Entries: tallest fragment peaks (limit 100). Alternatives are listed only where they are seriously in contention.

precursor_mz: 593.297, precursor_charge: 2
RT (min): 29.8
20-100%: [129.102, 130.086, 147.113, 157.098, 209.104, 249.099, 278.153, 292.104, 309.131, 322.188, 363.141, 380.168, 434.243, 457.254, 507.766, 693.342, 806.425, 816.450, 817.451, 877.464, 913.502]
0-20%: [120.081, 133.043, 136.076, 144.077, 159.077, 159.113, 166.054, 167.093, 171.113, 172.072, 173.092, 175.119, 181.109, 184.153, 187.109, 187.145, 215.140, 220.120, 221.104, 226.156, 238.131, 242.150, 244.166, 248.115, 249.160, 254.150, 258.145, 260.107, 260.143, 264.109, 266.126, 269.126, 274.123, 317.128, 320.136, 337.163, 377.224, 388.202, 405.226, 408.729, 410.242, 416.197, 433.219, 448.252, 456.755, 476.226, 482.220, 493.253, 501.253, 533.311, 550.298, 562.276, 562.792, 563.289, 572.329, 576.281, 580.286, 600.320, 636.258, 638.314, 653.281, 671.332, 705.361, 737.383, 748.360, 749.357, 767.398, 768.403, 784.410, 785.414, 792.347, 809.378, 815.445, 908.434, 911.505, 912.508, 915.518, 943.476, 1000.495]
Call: (+43.01)-QHALC(+57.02)VGVMK (confidence 99%)
Molecular formula: C49H84N16O14S2
Precursor neutral mass: 1184.579 Da
Stretches of unproven order: none
Fragment annotation:
y1-H2O	129.102
y1-NH3	130.086
immonium C(cam)	133.043
a1	144.077
y1	147.113
b1	172.072
y2-H2O	260.143
y2	278.153
b2-NH3	292.104
b2	309.131
C(+57.02)VG internal	317.128
HAL internal	322.188
b3-NH3	363.141
y3	377.224
b3	380.168
C(+57.02)VGV internal	416.197
y4	434.243
b4-NH3	476.226
HALC(+57.02) internal	482.220
b4	493.253
y9^2+	507.766
y5	533.311
b5-NH3	636.258
b5	653.281
y6	693.342
b7-NH3	792.347
y7	806.425
b7	809.378
y8	877.464
b8	908.434

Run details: Derived from Homo sapiens. Recorded for this sample: clinical group: histologically normal; time: adult; material: monocytes; extract: basic reversed-phase peptide fractionation; method: basic reversed-phase fractionation, LTQ Orbitrap Elite; fraction: 10. The peptides come from proteins digested with trypsin. The peptide ions were fragmented by HCD.